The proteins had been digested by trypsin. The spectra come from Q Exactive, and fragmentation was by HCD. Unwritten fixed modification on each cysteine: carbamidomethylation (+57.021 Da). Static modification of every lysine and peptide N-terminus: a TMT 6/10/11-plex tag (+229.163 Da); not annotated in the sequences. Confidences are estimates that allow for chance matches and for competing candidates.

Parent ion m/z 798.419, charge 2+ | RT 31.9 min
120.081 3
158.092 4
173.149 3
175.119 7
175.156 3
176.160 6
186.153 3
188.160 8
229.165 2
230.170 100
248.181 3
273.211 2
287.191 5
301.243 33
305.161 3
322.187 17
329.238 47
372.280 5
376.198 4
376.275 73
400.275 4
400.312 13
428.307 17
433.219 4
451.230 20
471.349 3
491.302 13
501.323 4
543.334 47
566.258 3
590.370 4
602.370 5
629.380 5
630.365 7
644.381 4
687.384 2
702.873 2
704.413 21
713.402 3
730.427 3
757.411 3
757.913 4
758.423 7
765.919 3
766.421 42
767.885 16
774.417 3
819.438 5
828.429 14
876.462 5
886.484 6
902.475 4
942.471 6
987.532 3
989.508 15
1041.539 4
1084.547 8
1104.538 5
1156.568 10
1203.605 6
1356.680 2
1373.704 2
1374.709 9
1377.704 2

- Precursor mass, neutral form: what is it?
  Mass (neutral) 1594.823 Da, computed as (m/z − 1.00728) × 2.

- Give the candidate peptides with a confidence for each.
  VVDSM(ox)DNVDK, probability 99%

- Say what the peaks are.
  whole tag 230.17; y_1 376.28; b_3 543.33; b_1 329.24; p-CH4SO^2 766.42; a_1 301.24; y_4 704.41; b_2 428.31; y_7-CH4SO 989.51; b_6-CH4SO 828.43; a_2 400.31; y_2 491.30; b_9-CH4SO 1156.57; b_4 630.37; b_7-CH4SO 942.47; y_9-CH4SO 1203.61; y_8-CH4SO 1104.54; a_4 602.37; y_5 819.44; b_8-CH4SO 1041.54; y_3 590.37; y_6-CH4SO 902.48; b_5-CH4SO 713.40; y_4-NH3 687.38